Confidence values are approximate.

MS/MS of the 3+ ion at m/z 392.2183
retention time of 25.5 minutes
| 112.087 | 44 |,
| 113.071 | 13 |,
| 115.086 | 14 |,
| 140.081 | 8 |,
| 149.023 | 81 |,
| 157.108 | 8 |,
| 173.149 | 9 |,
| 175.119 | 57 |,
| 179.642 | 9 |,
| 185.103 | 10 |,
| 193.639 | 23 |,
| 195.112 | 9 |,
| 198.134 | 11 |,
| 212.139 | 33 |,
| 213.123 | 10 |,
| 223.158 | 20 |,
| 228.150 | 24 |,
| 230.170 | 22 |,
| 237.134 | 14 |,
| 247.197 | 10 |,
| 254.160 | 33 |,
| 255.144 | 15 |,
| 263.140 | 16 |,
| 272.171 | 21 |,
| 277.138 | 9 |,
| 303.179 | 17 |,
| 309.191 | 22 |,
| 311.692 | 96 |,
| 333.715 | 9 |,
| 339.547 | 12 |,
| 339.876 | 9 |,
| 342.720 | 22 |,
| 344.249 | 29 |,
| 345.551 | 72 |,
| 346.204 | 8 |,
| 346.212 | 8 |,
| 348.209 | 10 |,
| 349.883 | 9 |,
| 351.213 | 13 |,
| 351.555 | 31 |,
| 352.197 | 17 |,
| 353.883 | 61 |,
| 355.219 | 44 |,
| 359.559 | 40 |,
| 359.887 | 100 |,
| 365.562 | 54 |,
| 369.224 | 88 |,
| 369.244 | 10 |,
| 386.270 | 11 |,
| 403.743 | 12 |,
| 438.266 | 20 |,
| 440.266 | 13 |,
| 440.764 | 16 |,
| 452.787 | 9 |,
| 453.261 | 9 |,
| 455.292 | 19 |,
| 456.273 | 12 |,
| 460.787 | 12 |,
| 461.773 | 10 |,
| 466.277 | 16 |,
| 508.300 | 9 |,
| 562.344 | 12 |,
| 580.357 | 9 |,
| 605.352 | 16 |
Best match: [+229.1629]-RS[+79.9663]PRPPR (0.99)
Formula: C44[13C]4H85N17[15N]O14P
Monoisotopic mass: 1173.6335 Da
Intensity explained: 39%
Organism: Homo sapiens
Residues whose order the peaks leave open: P3-R4
Peak labels:
| 112.087 | 44 | <immonium R-NH3>,
| 113.071 | 13 | <unknown>,
| 115.086 | 14 | <unknown>,
| 140.081 | 8 | <unknown>,
| 149.023 | 81 | <unknown>,
| 157.108 | 8 | <y1-H2O>,
| 173.149 | 9 | <unknown>,
| 175.119 | 57 | <y1>,
| 179.642 | 9 | <unknown>,
| 185.103 | 10 | <unknown>,
| 193.639 | 23 | <b1 2+>,
| 195.112 | 9 | <unknown>,
| 198.134 | 11 | <unknown>,
| 212.139 | 33 | <unknown>,
| 213.123 | 10 | <unknown>,
| 223.158 | 20 | <unknown>,
| 228.150 | 24 | <b2-H3PO4 2+>,
| 230.170 | 22 | <tag ion>,
| 237.134 | 14 | <unknown>,
| 247.197 | 10 | <unknown>,
| 254.160 | 33 | <y2-H2O>,
| 255.144 | 15 | <y2-NH3>,
| 263.140 | 16 | <unknown>,
| 272.171 | 21 | <y2>,
| 277.138 | 9 | <b2 2+>,
| 303.179 | 17 | <y5-NH3 2+>,
| 309.191 | 22 | <unknown>,
| 311.692 | 96 | <y5 2+>,
| 333.715 | 9 | <unknown>,
| 339.547 | 12 | <unknown>,
| 339.876 | 9 | <unknown>,
| 342.720 | 22 | <unknown>,
| 344.249 | 29 | <unknown>,
| 345.551 | 72 | <unknown>,
| 346.204 | 8 | <y6-H3PO4 2+>,
| 346.212 | 8 | <unknown>,
| 348.209 | 10 | <unknown>,
| 349.883 | 9 | <unknown>,
| 351.213 | 13 | <y3-H2O>,
| 351.555 | 31 | <unknown>,
| 352.197 | 17 | <y3-NH3>,
| 353.883 | 61 | <unknown>,
| 355.219 | 44 | <unknown>,
| 359.559 | 40 | <parent-H3PO4 3+>,
| 359.887 | 100 | <unknown>,
| 365.562 | 54 | <unknown>,
| 369.224 | 88 | <y3>,
| 369.244 | 10 | <unknown>,
| 386.270 | 11 | <b1>,
| 403.743 | 12 | <unknown>,
| 438.266 | 20 | <unknown>,
| 440.266 | 13 | <unknown>,
| 440.764 | 16 | <unknown>,
| 452.787 | 9 | <unknown>,
| 453.261 | 9 | <unknown>,
| 455.292 | 19 | <b2-H3PO4>,
| 456.273 | 12 | <unknown>,
| 460.787 | 12 | <unknown>,
| 461.773 | 10 | <unknown>,
| 466.277 | 16 | <unknown>,
| 508.300 | 9 | <y4-NH3>,
| 562.344 | 12 | <unknown>,
| 580.357 | 9 | <unknown>,
| 605.352 | 16 | <y5-NH3>

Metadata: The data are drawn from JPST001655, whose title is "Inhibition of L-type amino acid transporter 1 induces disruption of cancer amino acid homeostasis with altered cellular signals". In terms of species, the sample is from Homo sapiens. Phosphoproteomics of three human biliary tract cancer cell lines treated briefly with the LAT1 inhibitor JPH203 versus untreated controls. Cells were treated for 15 or 30 minutes to find immediate phosphorylation signaling changes. Sample conditions: material: biliary tract cancer cells; strain: KKU-100; time: 15 min; extract: Fe(III)-IMAC phosphopeptide enrichment. The digestion used trypsin. Data acquired on Q Exactive.